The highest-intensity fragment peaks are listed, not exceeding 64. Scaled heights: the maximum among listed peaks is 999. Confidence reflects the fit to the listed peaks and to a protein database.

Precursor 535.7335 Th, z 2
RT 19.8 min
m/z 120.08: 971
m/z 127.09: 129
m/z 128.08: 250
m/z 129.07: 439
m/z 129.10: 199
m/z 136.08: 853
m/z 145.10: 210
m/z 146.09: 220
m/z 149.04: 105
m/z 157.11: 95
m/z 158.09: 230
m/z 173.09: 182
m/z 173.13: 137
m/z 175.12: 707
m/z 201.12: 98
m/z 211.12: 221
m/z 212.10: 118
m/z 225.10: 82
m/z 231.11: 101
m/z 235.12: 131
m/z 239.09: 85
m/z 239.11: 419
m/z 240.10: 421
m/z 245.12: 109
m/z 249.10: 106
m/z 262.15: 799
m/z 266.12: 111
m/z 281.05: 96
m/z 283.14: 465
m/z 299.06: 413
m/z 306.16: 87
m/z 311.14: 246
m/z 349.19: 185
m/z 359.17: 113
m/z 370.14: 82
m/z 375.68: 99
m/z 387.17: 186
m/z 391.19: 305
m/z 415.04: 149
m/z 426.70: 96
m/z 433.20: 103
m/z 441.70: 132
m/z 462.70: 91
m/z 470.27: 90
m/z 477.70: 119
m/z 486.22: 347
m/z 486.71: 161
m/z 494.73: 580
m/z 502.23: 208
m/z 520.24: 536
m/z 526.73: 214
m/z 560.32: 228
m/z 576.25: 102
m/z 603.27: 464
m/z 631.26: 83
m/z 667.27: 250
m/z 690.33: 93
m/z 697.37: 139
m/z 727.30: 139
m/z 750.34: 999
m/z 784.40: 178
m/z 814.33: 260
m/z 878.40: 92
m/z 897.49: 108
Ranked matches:
1) QQFM[+15.9949]EESR | near certain
Mods: oxidation on M4 | Elemental formula: C43H67N13O17S | Backbone bonds with an ion: 6 of 7 | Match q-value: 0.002 | Protein: Cullin-5 (PTSG_08035, F2UHT5) | Protein positions: 323-330 | Species: Salpingoeca rosetta | Observed mass: 1069.452 Da | Residues the ladder does not order: none
Peak annotations: 175.12 y1, 262.15 y2, 391.19 y3, 520.24 y4, 667.27 y5, 814.33 y6, 157.11 y1-H2O, 158.09 y1-NH3, 245.12 y2-NH3, 502.23 y4-H2O, 603.27 y5-CH4SO, 750.34 y6-CH4SO, 878.40 y7-CH4SO, 462.70 y7-H2O^2, 239.11 b2-H2O, 240.10 b2-NH3, 387.17 b3-NH3, 526.73 prec-H2O^2, 120.08 imm. F

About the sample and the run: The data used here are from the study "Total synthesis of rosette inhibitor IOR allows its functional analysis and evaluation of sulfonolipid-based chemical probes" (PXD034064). Protease: trypsin.